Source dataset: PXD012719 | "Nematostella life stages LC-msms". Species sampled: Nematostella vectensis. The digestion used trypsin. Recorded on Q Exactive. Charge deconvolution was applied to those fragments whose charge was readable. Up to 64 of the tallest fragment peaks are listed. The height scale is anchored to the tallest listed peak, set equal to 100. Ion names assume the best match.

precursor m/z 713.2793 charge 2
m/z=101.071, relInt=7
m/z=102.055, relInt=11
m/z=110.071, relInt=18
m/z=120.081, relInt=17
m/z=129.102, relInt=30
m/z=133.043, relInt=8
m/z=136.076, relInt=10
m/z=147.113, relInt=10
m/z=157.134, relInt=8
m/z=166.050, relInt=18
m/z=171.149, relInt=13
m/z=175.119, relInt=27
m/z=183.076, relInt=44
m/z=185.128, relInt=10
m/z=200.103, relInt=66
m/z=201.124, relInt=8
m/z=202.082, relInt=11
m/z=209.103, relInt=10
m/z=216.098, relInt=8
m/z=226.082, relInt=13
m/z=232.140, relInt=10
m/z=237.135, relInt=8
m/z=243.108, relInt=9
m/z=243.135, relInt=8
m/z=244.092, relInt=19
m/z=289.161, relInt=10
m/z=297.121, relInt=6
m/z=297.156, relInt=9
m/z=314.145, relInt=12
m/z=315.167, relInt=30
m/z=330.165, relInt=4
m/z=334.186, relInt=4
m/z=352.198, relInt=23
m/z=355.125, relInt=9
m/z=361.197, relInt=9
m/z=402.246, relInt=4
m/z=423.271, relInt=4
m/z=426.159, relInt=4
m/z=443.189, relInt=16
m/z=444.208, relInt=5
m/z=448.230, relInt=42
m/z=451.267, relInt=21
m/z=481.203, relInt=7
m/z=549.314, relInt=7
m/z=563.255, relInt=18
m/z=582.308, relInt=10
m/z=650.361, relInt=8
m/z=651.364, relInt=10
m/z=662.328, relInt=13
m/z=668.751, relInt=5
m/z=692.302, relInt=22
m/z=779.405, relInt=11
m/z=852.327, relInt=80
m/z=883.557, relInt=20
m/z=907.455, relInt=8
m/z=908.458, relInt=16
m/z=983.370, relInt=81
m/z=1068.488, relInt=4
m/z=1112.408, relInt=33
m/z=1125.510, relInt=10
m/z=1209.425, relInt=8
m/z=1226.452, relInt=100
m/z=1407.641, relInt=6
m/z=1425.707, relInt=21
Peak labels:
- y1 +R, 175.119
- y2 +W, 361.197
- y3 +S, 448.230
- y4 +D, 563.255
- y5 +E, 692.302
- y6 +C(cam), 852.327
- y7 +M, 983.370
- y8 +E, 1112.408
- y9 +N, 1226.452
- b2 +AQ, 200.103
- b3 +N, 314.145
- b4 +E, 443.189
- y9-NH3, 1209.425
- y10-H2O(2+), 668.751
- b2-NH3, 183.076
- b3-NH3, 297.121
- b4-NH3, 426.159
- internal NE-CO, 216.098
- internal NE-H2O, 226.082
- internal QN, 243.108
- internal NE, 244.092
- immonium Q, 101.071
- immonium E, 102.055
- immonium C(cam), 133.043
Candidates, best first:
1. AQNEMC(cam)EDSWR [99%]
Mods: carbamidomethylation on C6
Bond coverage: 9 of 10
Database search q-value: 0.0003
Protein: UDP-glucose 4-epimerase (NEMVEDRAFT_v1g237812, A7RFA6)
Species: Nematostella vectensis
Residues whose order the peaks leave open: A1-Q2